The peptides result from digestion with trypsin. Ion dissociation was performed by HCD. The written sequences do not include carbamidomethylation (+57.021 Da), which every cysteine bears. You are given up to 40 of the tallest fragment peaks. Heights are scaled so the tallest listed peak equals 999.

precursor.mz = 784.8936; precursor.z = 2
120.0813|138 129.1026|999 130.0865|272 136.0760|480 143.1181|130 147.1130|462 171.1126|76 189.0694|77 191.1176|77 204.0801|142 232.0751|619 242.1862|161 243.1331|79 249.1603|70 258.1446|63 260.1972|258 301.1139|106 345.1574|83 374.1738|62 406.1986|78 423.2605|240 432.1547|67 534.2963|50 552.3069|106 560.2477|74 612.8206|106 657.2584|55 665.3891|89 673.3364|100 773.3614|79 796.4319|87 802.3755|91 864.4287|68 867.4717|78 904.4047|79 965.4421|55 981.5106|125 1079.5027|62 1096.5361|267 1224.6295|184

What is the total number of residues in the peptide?
Its length is 13 residues.

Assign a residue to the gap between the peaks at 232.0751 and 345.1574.
Peak-to-peak difference 113.0823; matches leucine or isoleucine (L/I), residue mass 113.0841.

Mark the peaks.
| m/z | ion |
|---|---|
| 147.1130 | y1 +K |
| 260.1972 | y2 +L |
| 423.2605 | y3 +Y |
| 552.3069 | y4 +E |
| 665.3891 | y5 +L |
| 796.4319 | y6 +M |
| 867.4717 | y7 +A |
| 981.5106 | y8 +N |
| 1096.5361 | y9 +D |
| 1224.6295 | y10 +K |
| 612.8206 | y10²⁺ |
| 232.0751 | b2 +[+43.0058]-GM |
| 345.1574 | b3 +L |
| 773.3614 | b7 |
| 904.4047 | b8 +M |
| 129.1026 | y1-H2O |
| 130.0865 | y1-NH3 |
| 242.1862 | y2-H2O |
| 534.2963 | y4-H2O |
| 1079.5027 | y9-NH3 |
| 204.0801 | a2 |
| 243.1331 | internal LE |
| 301.1139 | internal DNA |
| 374.1738 | internal MLE |
| 406.1986 | internal LEY |
| 432.1547 | internal DNAM |
| 136.0760 | Imm-Y |

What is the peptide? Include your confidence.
{"[+43.0058]-GMLKDNAMLEYLK": "secure, 99%"}

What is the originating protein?
Ezrin (EZR, P15311), residues 181 to 193.

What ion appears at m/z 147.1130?
That's y1 at m/z 147.1130, in other words the last residue (K), charge 1+.

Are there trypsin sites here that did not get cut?
1: after K4.

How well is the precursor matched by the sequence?
A theoretical m/z of 784.8942 puts the error at -0.8 ppm.